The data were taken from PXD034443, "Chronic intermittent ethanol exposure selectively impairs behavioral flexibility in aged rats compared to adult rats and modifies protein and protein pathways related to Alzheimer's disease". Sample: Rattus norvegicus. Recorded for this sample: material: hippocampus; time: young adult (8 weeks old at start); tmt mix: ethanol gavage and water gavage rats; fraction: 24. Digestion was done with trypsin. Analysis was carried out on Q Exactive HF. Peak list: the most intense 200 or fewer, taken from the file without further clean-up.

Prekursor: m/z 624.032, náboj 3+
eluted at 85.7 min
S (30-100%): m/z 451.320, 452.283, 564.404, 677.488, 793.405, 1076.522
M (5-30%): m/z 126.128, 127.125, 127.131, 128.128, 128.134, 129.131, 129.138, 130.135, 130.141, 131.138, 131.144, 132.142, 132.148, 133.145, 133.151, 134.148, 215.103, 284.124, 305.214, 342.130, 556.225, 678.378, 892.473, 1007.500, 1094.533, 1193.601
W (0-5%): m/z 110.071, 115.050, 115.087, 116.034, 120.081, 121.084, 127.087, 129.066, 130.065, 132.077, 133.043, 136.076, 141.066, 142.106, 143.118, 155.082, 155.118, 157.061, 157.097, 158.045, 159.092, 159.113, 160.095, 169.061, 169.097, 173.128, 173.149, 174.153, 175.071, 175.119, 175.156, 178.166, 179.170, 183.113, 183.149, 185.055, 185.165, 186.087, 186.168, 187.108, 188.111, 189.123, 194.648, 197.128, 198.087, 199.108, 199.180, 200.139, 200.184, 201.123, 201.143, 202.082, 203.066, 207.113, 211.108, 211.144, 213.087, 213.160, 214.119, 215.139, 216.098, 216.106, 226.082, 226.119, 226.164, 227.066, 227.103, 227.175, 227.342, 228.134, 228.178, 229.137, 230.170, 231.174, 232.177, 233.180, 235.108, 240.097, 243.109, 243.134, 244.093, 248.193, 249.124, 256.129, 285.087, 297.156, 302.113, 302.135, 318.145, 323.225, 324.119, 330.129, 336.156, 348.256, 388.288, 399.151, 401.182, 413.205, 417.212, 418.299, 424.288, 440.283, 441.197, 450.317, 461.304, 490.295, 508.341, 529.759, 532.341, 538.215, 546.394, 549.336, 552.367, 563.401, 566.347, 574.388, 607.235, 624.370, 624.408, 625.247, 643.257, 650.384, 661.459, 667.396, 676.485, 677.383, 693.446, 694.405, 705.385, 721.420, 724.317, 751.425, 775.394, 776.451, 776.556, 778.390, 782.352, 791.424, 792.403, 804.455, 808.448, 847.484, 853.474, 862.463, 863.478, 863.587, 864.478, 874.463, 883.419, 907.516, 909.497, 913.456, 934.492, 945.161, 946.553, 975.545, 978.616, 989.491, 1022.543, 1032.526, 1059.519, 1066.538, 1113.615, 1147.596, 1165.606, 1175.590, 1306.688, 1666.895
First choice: [+304.2071]-FPEDVDSVIIK[+304.2071] (prob. 99%)
Theoretical neutral mass: 1869.0745 Da
Intensity explained: 88%
Bonds covered: 10 of 10
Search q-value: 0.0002
Protein: SID1 transmembrane family member 1 (Sidt1, Q6Q3F5)
Organism: Rattus norvegicus
Observed mass: 1869.074 Da
Ion assignments: 451.320 -> y1, 226.164 -> y1++, 564.404 -> y2, 677.488 -> y3, 776.556 -> y4, 863.587 -> y5, 978.616 -> y6, 452.283 -> b1, 549.336 -> b2, 678.378 -> b3, 793.405 -> b4, 892.473 -> b5, 1007.500 -> b6, 1094.533 -> b7, 1193.601 -> b8, 1306.688 -> b9, 546.394 -> y2-H2O, 775.394 -> b4-H2O, 874.463 -> b5-H2O, 989.491 -> b6-H2O, 1076.522 -> b7-H2O, 1175.590 -> b8-H2O, 424.288 -> a1, 650.384 -> a3, 864.478 -> a5, 1066.538 -> a7, 1165.606 -> a8, 159.113 -> SV-CO internal, 169.097 -> SV-H2O internal, 175.071 -> DS-CO internal, 185.055 -> DS-H2O internal, 185.165 -> VI-CO internal, 187.108 -> SV internal, 199.108 -> PE-CO internal, 199.180 -> II-CO internal, 203.066 -> DS internal, 213.160 -> VI internal, 215.103 -> DV internal, 227.103 -> PE internal, 227.175 -> II internal, 284.124 -> VDS-H2O internal, 302.135 -> VDS internal, 324.119 -> PED-H2O internal, 330.129 -> DVD internal, 342.130 -> PED internal, 441.197 -> PEDV internal, 556.225 -> PEDVD internal, 643.257 -> PEDVDS internal, 120.081 -> Imm-F, 305.214 -> intact tag, 126.128 -> reporter, 127.125 -> reporter, 127.131 -> reporter, 128.128 -> reporter, 128.134 -> reporter, 129.131 -> reporter, 129.138 -> reporter, 130.135 -> reporter, 130.141 -> reporter, 131.138 -> reporter, 131.144 -> reporter, 132.142 -> reporter, 132.148 -> reporter, 133.145 -> reporter, 133.151 -> reporter, 134.148 -> reporter, 121.084 -> Imm-F isotope, 186.168 -> VI-CO internal isotope, 188.111 -> SV internal isotope, 200.184 -> II-CO internal isotope, 216.106 -> DV internal isotope, 228.178 -> II internal isotope